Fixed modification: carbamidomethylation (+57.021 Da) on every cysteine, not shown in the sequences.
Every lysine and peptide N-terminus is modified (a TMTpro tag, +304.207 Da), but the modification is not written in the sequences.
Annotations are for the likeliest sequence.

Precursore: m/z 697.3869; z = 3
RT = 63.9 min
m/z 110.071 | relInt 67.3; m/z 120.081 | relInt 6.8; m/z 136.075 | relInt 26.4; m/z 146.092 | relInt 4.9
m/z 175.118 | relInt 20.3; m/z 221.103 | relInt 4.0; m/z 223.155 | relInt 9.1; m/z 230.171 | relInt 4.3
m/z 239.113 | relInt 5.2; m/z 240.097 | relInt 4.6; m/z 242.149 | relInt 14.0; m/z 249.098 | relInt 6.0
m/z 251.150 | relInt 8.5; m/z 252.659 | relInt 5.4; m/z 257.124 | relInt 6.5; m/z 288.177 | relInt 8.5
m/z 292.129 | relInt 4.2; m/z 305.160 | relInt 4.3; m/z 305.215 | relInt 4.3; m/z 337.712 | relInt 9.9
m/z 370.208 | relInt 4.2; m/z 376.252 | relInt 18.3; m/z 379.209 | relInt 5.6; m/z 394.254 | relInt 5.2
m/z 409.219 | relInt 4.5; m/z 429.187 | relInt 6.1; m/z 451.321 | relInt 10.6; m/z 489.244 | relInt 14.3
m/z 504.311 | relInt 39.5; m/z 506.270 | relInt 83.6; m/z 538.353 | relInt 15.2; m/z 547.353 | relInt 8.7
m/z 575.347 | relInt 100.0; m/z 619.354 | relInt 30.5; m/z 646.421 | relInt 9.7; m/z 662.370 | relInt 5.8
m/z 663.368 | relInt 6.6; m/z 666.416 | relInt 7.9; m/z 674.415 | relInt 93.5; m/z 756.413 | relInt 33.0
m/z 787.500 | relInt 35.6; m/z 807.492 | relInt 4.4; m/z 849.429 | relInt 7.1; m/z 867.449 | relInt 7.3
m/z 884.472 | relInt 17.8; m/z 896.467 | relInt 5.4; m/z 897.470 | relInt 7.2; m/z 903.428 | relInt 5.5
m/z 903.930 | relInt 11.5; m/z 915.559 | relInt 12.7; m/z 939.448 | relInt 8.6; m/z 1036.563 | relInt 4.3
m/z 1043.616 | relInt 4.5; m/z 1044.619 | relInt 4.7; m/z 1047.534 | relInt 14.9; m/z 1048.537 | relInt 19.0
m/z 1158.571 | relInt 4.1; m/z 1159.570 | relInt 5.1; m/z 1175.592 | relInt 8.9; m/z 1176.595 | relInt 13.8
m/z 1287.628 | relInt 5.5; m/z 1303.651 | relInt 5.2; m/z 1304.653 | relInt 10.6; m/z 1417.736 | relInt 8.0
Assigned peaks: y1 +R at 175.12; y3 +SF at 409.22; y4 +P at 506.27; y5 +L at 619.35; y6 +H at 756.41; y7 +Q at 884.47; y8 +Y at 1047.53; y9 +Q at 1175.59; y10 +Q at 1303.65; b1 +A at 376.25; b2 +Q at 504.31; b3 +A at 575.35; b4 +V at 674.42; b5 +L at 787.50; b6 +Q at 915.56; b7 +Q at 1043.62; y2-17 at 305.16; y4-17 at 489.24; y7-17 at 867.45; y9-17 at 1158.57; a3 at 547.35; a4 at 646.42; internal HL-28 at 223.16; internal LQ at 242.15; internal HL at 251.15; internal QQ at 257.12; internal QY at 292.13; internal LQQ at 370.21; internal QHL at 379.21; internal YQH at 429.19; immonium H at 110.07; immonium F at 120.08; immonium Y at 136.08; intact tag at 305.22; b7 isotope at 1044.62; y8 isotope at 1048.54; y9-17 isotope at 1159.57
Assignment: AQAVLQQYQHLPSFR
ID confidence: 99%
Modifications: only the fixed ones
Monoisotopic mass: 2089.1393 Da
Precursor error: -0.2 ppm
Matched intensity: 80%
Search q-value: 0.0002
Species: Homo sapiens
Neutral mass: 2089.139 Da

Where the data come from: Sample: Homo sapiens. Experimental condition: material: cells. Enzymatic digestion was performed using trypsin. Fragmentation used: HCD.